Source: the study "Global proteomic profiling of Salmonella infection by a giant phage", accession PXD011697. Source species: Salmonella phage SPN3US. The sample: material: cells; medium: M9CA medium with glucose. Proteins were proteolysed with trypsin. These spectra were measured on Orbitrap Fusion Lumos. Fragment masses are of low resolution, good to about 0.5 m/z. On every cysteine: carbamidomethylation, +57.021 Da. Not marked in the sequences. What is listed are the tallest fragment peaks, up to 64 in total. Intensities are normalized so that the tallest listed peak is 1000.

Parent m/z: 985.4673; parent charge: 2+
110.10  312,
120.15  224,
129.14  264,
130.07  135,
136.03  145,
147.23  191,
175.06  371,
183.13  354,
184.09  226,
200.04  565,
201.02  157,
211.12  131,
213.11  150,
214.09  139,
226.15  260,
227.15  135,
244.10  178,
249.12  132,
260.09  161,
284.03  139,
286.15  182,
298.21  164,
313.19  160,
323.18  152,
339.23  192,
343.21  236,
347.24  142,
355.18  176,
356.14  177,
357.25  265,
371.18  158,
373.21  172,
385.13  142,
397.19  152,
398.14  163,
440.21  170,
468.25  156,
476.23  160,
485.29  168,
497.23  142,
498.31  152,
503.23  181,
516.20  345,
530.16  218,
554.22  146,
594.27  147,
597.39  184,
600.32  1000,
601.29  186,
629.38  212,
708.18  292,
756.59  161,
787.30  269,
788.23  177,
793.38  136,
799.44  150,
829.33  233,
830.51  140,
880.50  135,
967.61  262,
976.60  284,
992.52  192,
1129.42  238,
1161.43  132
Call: QMLFTGYHYNDGPTAVR [highly likely, 90%]
Mods: none | Molecular formula: C88H128N24O26S | Theoretical neutral mass: 1968.9152 Da | Mass error: +2.4 ppm | Bond coverage: 7 of 16 | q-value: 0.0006 | Observed mass: 1968.920 Da | Order not shown by the fragments: Q1-M2, F4-Y7, N10-D11, G12-V16
Peaks accounted for:
m/z 110.10: imm H
m/z 120.15: imm F
m/z 136.03: imm Y
m/z 175.06: y1
m/z 260.09: b2
m/z 355.18: b3-18
m/z 356.14: b3-17
m/z 373.21: b3
m/z 503.23: b4-17
m/z 600.32: y6
m/z 601.29: y6+i
m/z 799.44: y14^2
m/z 829.33: y8
m/z 830.51: y8+i
m/z 976.60: prec-18^2
m/z 992.52: y9
m/z 1129.42: y10